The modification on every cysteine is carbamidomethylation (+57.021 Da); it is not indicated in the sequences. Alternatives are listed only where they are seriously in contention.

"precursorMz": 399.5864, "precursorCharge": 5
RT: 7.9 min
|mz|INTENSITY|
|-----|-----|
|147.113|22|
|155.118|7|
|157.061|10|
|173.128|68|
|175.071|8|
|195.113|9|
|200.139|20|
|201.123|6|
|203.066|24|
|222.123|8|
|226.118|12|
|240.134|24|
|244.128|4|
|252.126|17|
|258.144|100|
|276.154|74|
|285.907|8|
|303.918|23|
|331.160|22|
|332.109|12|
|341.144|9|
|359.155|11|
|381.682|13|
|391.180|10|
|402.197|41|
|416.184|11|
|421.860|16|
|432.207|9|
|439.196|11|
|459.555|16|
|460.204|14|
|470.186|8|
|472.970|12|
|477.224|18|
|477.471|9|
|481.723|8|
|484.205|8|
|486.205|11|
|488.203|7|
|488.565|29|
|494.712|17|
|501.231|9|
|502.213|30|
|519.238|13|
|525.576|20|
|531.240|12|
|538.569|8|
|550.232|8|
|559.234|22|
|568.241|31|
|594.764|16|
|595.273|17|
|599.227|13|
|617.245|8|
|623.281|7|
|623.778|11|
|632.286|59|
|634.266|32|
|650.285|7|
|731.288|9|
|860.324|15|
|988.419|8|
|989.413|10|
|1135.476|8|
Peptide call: AKSDESIKEEDKDQDEK (prob. 0.90)
PTMs: none | Explained intensity: 69% | Bond coverage: 13 of 16 | Species: Homo sapiens | Measured neutral mass: 1992.896 Da | Order taken from the database: A1-K2, S3-D4
Peak assignments:
147.113	y1+
276.154	y2+
391.180	y3+
519.238	y4+
634.266	y5+
381.682	y6++
439.196	y7++
1135.476	y9+
568.241	y9++
632.286	y10++
421.860	y10+++
459.555	y11+++
488.565	y12+++
200.139	b2+
402.197	b4+
531.240	b5+
258.144	y2-H2O+
501.231	y4-H2O+
502.213	y4-NH3+
617.245	y5-NH3+
988.419	y8-H2O+
494.712	y8-H2O++
559.234	y9-H2O++
623.281	y10-H2O++
623.778	y10-NH3++
173.128	internal SI-CO
175.071	internal SD-CO
201.123	internal SI
203.066	internal SD
244.128	internal DK
331.160	internal KSD
332.109	internal SDE
359.155	internal DKD
460.204	internal KSDE

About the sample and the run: The specimen is from Homo sapiens. Experimental condition: strain: K562; treatment: none (nuclear proteome); extract: nuclear extract, FASP digest; method: label-free, SAX fractionation; fraction: SAX pH 4. Digestion enzyme: trypsin. Fragmentation | HCD.